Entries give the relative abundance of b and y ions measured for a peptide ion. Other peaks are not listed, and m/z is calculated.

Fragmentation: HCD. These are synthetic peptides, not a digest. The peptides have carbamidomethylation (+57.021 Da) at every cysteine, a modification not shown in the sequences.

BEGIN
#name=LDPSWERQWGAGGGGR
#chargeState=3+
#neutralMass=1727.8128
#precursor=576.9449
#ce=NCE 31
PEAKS
175.119(200) "y1"
229.118(1100) "b2"
346.183(300) "y4"
403.205(1300) "y5"
474.242(700) "y6"
531.263(1700) "y7"
565.776(1899) "y11++"
658.816(4900) "y12++"
692.326(100) "b12++"
702.332(7700) "y13++"
717.343(500) "y8"
750.858(10000) "y14++"
808.372(700) "y15++"
845.401(300) "y9"
END

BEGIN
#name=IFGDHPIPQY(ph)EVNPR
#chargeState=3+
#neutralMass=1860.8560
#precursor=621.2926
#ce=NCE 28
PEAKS
175.119(600) "y1"
261.160(500) "b2"
272.172(2300) "y2"
386.215(500) "y3"
485.283(1100) "y4"
541.737(10000) "y8++"
570.267(600) "b5"
614.326(1000) "y5"
624.776(500) "b10++"
646.805(400) "y10++"
667.320(1801) "b6"
715.335(300) "y11++"
780.404(3501) "b7"
801.359(5200) "y13++"
857.355(2200) "y6"
874.893(6299) "y14++"
1082.467(3799) "y8"
1292.604(1801) "y10"
END

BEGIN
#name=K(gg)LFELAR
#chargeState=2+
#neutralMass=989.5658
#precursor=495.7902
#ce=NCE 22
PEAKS
175.119(700) "y1"
246.156(1100) "y2"
356.229(3899) "b2"
359.240(1100) "y3"
488.283(2200) "y4"
503.298(1500) "b3"
632.340(700) "b4"
635.351(10000) "y5"
745.424(800) "b5"
748.435(1200) "y6"
816.461(700) "b6"
END

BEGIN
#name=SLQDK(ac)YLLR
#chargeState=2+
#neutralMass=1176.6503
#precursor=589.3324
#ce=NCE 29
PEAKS
175.119(2500) "y1"
201.123(3799) "b2"
288.203(3101) "y2"
329.182(700) "b3"
367.732(400) "y5++"
401.287(2800) "y3"
444.209(400) "b4"
489.274(3799) "y7++"
545.816(800) "y8++"
564.350(4500) "y4"
614.314(300) "b5"
734.456(3101) "y5"
777.378(200) "b6"
849.483(9399) "y6"
890.462(200) "b7"
977.541(10000) "y7"
END